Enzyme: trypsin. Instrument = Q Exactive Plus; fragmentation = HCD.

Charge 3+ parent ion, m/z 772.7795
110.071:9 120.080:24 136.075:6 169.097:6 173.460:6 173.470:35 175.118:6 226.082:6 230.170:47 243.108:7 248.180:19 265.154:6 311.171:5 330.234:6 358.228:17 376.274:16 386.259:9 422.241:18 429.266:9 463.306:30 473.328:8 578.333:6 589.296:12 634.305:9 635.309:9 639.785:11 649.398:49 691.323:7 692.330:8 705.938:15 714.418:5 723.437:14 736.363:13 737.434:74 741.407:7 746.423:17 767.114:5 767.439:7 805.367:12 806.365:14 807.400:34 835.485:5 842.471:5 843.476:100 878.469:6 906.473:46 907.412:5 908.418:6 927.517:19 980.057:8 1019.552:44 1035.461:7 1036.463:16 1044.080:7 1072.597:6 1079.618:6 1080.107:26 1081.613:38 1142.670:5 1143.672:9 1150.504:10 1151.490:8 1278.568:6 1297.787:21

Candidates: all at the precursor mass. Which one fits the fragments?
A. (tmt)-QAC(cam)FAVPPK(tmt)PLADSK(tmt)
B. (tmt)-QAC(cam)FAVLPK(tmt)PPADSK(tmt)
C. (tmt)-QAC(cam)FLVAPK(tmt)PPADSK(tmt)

Choose B, (tmt)-QAC(cam)FAVLPK(tmt)PPADSK(tmt). Tally of matched b and y ions: 12 for A, 19 for B and 16 for C.

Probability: 0.99
Fragment ions: 376.274 (y1+); 463.306 (y2+); 578.333 (y3+); 746.423 (y5+); 843.476 (y6+); 422.241 (y6++); 1297.787 (y8+); 649.398 (y8++); 705.938 (y9++); 980.057 (y14++); 358.228 (b1+); 429.266 (b2+); 589.296 (b3+); 736.363 (b4+); 807.400 (b5+); 906.473 (b6+); 1019.552 (b7+); 737.434 (b9++); 927.517 (b13++); 330.234 (a1+); 878.469 (a6+); 169.097 (PA internal); 835.485 (PK(tmt)PPAD internal); 120.080 (imm. F); 230.170 (intact tag)
Likely interfering peptide: (tmt)-SMGEGNTENQFV/2 at m/z 771.36, with 265.154 (y2+); 634.305 (b4+); 691.323 (b5+); 805.367 (b6+); 1035.461 (b8+)